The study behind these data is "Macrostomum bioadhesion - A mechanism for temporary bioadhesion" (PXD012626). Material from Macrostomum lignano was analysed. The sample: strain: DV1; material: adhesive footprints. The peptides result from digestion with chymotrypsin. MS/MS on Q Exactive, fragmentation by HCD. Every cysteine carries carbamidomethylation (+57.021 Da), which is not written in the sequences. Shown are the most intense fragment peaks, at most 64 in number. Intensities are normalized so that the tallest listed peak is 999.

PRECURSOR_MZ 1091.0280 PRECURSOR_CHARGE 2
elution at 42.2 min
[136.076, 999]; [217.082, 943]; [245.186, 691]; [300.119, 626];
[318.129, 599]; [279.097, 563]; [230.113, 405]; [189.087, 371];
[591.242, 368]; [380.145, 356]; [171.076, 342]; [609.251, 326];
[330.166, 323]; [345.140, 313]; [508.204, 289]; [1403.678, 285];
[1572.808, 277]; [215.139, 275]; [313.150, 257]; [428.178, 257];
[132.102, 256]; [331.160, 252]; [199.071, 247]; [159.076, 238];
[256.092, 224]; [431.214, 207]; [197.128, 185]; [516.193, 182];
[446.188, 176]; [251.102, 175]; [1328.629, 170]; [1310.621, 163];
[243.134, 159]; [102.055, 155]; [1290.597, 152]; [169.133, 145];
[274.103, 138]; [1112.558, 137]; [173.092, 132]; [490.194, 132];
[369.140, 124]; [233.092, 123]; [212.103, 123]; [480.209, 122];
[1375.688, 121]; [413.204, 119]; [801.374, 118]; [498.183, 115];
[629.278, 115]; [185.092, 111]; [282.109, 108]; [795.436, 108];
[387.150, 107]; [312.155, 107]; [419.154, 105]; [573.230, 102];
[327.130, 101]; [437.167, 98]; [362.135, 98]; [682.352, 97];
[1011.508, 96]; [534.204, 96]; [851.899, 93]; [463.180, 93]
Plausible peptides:
1. YDTGATPVEREALSETSELL [fairly high]
PTMs: none
Elemental formula: C93H149N23O37
Error: -3.2 ppm
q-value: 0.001
Residues whose order the peaks leave open: Y1-D2, P7-A12, S14-E18
Interpreted peaks:
  136.08 imm Y
  245.19 y(2)
  300.12 int SET-H2O
  318.13 int SET
  279.10 b(2)
  230.11 int TGA
  591.24 b(6)-H2O
  380.15 b(3)
  609.25 b(6)
  330.17 int LSE
  345.14 int DTGA
  508.20 b(5)
  1403.68 b(13)
  1572.81 y(14)
  132.10 y(1)
  331.16 int TGAT
  256.09 int DTG-H2O
  431.21 int LSET
  251.10 a(2)
  102.06 imm E
  1290.60 b(12)
  274.10 int DTG
  490.19 b(5)-H2O
  212.10 int TGA-H2O
  480.21 a(5)
  1375.69 a(13)
  801.37 b(15)-H2O++
  312.16 int LSE-H2O
  419.15 b(4)-H2O
  437.17 b(4)
  362.14 b(3)-H2O
  682.35 int PVEREA
  851.90 b(16)-H2O++